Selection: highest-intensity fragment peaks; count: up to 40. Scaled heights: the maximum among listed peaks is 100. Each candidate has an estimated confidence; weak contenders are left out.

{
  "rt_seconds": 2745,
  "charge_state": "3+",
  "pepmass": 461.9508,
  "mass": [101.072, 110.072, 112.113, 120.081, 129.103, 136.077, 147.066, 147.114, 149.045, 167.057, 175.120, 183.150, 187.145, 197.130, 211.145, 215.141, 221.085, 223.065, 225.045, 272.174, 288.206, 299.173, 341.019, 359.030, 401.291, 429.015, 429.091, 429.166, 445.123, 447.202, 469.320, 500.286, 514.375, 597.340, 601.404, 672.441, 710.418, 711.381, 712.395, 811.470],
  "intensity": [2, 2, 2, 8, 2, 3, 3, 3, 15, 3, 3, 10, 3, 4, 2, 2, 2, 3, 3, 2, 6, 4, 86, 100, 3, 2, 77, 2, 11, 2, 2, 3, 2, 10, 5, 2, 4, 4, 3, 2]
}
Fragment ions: 101.072 (immonium Q), 120.081 (b2-H2O²⁺), 175.120 (y1), 288.206 (y2), 401.291 (y3), 469.320 (b4), 514.375 (y4), 601.404 (y5), 672.441 (y6), 712.395 (b6)
Candidate sequences:
#1 KQLVQDASLLLR (prob. 90%)
Modifications: none
Molecular formula: C61H110N18O18
Precursor error: +4.3 ppm
Bond coverage: 7 of 11
Protein match: Large ribosomal subunit protein bL19m (IMG1, P25626)
Protein positions: 100-111
Taxon: Saccharomyces cerevisiae
Precursor neutral mass: 1382.831 Da
Residues whose order the peaks leave open: K1-V4, Q5-D6

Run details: Sample: Saccharomyces cerevisiae. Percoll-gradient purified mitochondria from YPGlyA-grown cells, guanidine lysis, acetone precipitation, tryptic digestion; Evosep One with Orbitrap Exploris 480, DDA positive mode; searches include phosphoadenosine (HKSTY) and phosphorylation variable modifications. Recorded for this sample: material: mitochondria; genotype: wild type; method: Orbitrap Exploris 480, DDA positive mode. The digest was prepared with trypsin. Precursor fragmentation: HCD.